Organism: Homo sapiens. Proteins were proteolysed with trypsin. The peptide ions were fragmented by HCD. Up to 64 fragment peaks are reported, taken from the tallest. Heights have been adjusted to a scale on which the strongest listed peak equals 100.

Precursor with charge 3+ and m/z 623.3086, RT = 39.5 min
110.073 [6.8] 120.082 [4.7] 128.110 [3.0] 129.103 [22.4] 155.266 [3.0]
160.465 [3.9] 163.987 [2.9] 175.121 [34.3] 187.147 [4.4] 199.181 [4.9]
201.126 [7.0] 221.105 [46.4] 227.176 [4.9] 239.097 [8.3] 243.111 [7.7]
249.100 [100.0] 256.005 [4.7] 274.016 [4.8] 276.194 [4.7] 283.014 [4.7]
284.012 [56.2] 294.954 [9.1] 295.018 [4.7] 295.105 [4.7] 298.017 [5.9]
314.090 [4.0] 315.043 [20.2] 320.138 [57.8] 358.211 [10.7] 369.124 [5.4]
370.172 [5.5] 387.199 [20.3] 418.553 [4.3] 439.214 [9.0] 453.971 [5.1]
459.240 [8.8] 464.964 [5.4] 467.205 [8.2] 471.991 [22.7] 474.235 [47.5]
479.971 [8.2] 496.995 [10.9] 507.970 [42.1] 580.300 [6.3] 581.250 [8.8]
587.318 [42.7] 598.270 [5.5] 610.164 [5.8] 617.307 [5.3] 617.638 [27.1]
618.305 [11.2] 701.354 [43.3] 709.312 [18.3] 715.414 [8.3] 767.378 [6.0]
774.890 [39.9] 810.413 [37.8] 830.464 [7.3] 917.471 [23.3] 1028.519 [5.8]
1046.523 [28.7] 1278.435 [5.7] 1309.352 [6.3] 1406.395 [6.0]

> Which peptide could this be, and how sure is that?
(-17.03)-QHAFNQLESDKLSPDR - 0.99

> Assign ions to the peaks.
Imm-H 110.073, Imm-F 120.082, y1 175.121, internal LS 201.126, a2 221.105, internal NQ 243.111, b2 249.100, b3 320.138, y6 2+ 358.211, y3-NH3 370.172, y3 387.199, a4 439.214, y8 2+ 459.240, b4 467.205, y4 474.235, y10 2+ 580.300, b5 581.250, y5 587.318, parent-H2O 3+ 617.307, parent-NH3 3+ 617.638, y12 2+ 701.354, b6 709.312, y6 715.414, y13 2+ 774.890, y14 2+ 810.413, y8 917.471, y9-H2O 1028.519, y9 1046.523

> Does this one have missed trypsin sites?
1; cleavage was missed after K11.

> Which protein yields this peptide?
Polypeptide N-acetylgalactosaminyltransferase 16 (GALNT16, Q8N428), residues 88 to 103.